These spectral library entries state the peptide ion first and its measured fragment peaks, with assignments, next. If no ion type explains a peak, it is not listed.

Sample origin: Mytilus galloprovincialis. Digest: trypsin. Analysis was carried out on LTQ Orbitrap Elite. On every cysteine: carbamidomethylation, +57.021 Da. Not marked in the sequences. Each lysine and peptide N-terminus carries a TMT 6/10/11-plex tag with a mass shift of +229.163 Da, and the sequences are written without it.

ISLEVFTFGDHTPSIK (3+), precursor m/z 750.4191
110.070	910 (imm. H)
120.080	495 (imm. F)
230.168	1000 (whole tag)
315.258	95 (a1)
343.251	156 (b1)
376.272	583 (y1)
430.284	144 (b2)
489.354	177 (y2)
515.370	113 (a3)
543.366	171 (b3)
576.386	143 (y3)
644.412	171 (a4)
672.407	759 (b4)
673.442	749 (y4)
743.480	85 (a5)
771.475	598 (b5)
774.483	120 (y5)
918.539	252 (b6)
1019.588	120 (b7)
1338.695	284 (b10)
How sure: high, 99%